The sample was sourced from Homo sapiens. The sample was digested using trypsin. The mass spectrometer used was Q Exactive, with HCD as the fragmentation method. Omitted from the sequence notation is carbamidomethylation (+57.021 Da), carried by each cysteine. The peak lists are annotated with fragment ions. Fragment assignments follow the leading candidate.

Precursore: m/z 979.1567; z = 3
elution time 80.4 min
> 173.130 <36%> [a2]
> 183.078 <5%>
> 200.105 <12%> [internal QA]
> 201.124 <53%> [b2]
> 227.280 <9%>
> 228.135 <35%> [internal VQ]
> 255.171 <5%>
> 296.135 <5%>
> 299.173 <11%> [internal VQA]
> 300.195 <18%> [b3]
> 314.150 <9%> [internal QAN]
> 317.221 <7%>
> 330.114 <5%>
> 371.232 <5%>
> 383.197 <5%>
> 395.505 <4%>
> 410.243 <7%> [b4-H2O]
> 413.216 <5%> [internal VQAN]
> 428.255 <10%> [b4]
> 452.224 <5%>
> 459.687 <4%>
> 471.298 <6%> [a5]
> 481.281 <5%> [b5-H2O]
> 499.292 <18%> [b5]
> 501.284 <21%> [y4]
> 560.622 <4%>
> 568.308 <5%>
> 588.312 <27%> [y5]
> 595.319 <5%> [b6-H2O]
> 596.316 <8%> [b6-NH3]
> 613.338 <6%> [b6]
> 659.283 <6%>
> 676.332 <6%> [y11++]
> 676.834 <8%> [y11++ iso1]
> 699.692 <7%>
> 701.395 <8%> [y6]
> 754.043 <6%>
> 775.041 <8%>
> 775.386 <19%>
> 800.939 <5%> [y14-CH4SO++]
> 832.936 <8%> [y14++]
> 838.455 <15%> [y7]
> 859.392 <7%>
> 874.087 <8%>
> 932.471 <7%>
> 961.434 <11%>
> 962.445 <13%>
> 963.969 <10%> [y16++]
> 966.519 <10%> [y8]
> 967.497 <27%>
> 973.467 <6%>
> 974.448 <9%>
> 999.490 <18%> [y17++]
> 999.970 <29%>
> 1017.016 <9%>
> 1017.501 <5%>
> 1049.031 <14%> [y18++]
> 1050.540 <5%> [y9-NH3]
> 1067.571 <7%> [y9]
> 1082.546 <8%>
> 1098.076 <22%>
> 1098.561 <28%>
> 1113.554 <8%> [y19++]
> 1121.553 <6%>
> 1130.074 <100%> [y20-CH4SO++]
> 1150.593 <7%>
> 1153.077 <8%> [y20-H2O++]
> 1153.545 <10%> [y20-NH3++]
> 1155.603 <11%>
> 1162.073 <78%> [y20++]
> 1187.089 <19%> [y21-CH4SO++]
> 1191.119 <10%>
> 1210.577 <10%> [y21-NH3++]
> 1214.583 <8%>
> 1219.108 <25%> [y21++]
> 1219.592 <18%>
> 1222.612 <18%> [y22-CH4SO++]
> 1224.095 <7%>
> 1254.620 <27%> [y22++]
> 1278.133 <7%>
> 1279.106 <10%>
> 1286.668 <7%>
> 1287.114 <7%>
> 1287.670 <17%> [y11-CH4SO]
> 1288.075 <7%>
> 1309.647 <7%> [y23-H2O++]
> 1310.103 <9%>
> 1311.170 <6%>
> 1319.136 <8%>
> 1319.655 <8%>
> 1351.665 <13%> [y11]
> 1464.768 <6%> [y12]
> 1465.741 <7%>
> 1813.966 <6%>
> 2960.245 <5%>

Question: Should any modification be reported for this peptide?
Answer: Yes. Present: oxidation on M11 and oxidation on M17.

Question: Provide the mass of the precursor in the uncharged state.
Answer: It is 2934.448 Da, since (m/z − 1.00728) × 3 gives that value.

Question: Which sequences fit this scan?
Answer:
  SLVQANPEVAM[+15.9949]DSIIHM[+15.9949]TQHISPTQR (0.99)

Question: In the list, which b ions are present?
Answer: b2, b3, b4, b5 and b6.

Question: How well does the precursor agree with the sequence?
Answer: The error is +5.3 ppm, given a calculated m/z of 979.1515.

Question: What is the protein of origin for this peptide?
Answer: Acetyl-CoA carboxylase 1 (ACACA, Q13085), residues 2306 to 2331.